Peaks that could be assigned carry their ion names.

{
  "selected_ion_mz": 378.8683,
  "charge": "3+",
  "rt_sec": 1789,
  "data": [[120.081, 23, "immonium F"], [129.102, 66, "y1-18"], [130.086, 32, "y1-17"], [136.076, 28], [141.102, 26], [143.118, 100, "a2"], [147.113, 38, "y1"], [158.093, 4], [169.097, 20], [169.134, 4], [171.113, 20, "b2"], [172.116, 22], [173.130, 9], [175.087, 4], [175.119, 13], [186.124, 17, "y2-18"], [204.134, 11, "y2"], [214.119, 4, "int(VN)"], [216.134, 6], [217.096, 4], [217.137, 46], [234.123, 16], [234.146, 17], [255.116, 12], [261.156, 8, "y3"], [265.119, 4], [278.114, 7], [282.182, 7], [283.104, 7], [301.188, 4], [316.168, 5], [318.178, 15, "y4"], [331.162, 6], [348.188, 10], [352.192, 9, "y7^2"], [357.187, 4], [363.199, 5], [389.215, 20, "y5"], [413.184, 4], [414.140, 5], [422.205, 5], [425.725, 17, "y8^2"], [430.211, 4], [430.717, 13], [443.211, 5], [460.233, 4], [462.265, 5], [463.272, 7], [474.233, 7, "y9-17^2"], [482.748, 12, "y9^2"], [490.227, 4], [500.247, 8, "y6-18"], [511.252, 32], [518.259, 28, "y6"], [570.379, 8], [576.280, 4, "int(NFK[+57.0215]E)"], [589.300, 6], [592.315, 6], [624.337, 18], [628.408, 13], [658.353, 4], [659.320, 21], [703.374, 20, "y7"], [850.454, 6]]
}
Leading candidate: AVNFK[+57.0215]EAGGGK
Estimated probability: 0.90
PTMs: carbamidomethylation on K5; Monoisotopic mass: 1133.5829 Da; Mass error: +0.1 ppm; Cleavages seen: 9 of 10; Order taken from the database: A1-V2

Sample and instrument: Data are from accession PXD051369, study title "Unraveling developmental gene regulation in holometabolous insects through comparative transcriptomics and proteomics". The specimen is from Bombyx mori. The sample: material: whole animal; time: egg, freshly laid (white); stage: egg. Proteolysis was carried out with trypsin. Fragment spectra were generated by HCD and measured on Orbitrap Exploris 480.